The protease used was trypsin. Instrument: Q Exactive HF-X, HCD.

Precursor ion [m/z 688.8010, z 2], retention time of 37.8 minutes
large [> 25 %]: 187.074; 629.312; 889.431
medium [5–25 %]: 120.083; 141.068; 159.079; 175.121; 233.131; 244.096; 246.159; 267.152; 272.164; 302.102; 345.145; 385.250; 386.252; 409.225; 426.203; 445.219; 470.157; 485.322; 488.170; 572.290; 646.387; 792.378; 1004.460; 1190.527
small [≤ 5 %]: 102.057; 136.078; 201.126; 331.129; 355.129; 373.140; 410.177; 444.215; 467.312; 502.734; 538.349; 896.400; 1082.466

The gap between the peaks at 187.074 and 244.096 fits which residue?
Gap of 57.022 observed, consistent with residue mass 57.021 for glycine (G).

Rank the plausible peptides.
GEGEDPYGYYAR [near certain, 99%]

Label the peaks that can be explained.
y1 175.121 | y2 246.159 | y3 409.225 | y4 572.290 | y5 629.312 | y6 792.378 | y7 889.431 | y7²⁺ 445.219 | y8 1004.460 | y8²⁺ 502.734 | y10 1190.527 | b2 187.074 | b3 244.096 | b4 373.140 | b5 488.170 | b4-H2O 355.129 | b5-H2O 470.157 | a2 159.079 | a4 345.145 | internal GED 302.102 | Imm-E 102.057 | Imm-Y 136.078

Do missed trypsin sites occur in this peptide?
The peptide contains none.

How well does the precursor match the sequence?
The theoretical value, m/z 688.7913, yields a relative error of +14.1 ppm.

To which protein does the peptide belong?
Nicotinamide-nucleotide adenylyltransferase (KII88_06815, A0AB35G0C6, Leuconostoc gelidum), residues 350 to 361; number of other genes with the same peptide: 1.